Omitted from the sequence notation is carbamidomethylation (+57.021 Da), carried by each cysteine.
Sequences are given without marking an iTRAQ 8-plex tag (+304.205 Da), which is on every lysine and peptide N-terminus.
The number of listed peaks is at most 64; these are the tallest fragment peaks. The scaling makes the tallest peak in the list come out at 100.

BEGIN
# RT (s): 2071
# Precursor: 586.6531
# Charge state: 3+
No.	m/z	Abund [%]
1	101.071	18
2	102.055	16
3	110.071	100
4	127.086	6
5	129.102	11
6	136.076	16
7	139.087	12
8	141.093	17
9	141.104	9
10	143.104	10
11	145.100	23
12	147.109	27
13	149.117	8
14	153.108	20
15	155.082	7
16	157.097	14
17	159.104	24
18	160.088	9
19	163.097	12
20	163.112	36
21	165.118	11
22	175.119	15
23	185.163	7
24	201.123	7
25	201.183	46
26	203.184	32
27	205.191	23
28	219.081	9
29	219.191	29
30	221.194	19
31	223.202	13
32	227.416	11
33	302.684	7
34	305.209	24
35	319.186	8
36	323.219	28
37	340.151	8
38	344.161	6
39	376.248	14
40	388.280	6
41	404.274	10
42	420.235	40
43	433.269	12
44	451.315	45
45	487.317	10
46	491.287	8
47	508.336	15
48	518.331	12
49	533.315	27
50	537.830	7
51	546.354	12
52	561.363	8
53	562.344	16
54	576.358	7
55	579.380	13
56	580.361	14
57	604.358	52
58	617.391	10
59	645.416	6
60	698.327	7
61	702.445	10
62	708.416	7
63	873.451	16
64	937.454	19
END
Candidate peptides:
1) DLAM[Oxidation]ADLEQK | secure
PTMs: oxidation on M4
Molecular formula: C61[13C]14H128N18[15N]2O25S
Theoretical neutral mass: 1756.9491 Da
Share of listed intensity explained: 28%
Bonds covered: 7 of 9
Protein: TNF receptor-associated factor (TRAF2, A0A452DSK7)
Organism: Capra hircus
Neutral mass: 1756.937 Da
Annotated peaks: 101.07 imm. Q | 102.06 imm. E | 305.21 intact tag | 420.24 b1 | 451.32 y1 | 533.32 b2 | 561.36 y2-H2O | 562.34 y2-NH3 | 576.36 a3 | 579.38 y2 | 604.36 b3 | 708.42 y3 | 873.45 b6-CH4SO | 937.45 b6

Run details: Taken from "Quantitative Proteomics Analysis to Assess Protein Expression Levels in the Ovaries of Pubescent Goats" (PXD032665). The sample originates from Capra hircus. Conditions of this sample: strain: Anhui white goat; material: ovary; itraq mix: prepubertal and pubertal ovaries. enzyme=trypsin. Instrument of acquisition: Q Exactive HF.